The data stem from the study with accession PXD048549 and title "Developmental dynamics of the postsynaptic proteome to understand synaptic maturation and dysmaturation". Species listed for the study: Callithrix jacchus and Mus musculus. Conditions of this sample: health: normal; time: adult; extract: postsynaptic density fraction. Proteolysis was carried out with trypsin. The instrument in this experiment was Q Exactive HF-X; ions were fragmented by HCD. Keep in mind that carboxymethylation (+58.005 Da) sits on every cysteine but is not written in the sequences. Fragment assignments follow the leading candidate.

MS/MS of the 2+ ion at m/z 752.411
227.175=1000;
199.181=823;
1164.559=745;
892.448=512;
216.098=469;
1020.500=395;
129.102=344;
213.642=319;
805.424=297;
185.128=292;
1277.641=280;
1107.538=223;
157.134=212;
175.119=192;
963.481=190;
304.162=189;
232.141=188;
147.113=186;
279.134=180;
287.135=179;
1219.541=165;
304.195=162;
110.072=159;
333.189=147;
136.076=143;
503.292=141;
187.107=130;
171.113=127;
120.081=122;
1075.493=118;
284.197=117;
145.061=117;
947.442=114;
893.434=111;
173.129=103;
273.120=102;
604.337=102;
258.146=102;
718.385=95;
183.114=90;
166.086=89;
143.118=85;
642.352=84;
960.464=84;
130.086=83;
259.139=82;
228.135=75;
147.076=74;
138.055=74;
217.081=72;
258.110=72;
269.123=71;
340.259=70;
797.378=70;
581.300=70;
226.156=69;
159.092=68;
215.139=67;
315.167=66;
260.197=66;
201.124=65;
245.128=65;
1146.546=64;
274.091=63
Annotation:
  143.12 int. LG-CO
  145.06 int. GS
  171.11 int. LG
  175.12 y_1
  199.18 a_2
  215.14 int. LT
  216.10 int. NT
  227.18 b_2
  232.14 y_2
  258.15 int. LGS
  273.12 int. NTG
  284.20 int. LLG
  315.17 int. LGSG
  333.19 y_3
  340.26 b_3
  503.29 y_5
  604.34 y_6
  718.39 y_7
  805.42 y_8
  892.45 y_9
  963.48 y_10
  1020.50 y_11
  1107.54 y_12
  1146.55 y_13-H2O
  1164.56 y_13
  1277.64 y_14
Putative peptide: ILLGSGASSNTGLTGR
Confidence: near certain, 99%
Other possibilities: none in contention
Mods: none
Monoisotopic mass: 1502.8053 Da
Explained intensity: 59%
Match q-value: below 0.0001
From protein: Tripartite motif-containing protein 46 (TRIM46, U3DZ01)
Location: 661-676
Taxon: Callithrix jacchus
Order not shown by the fragments: G12-L13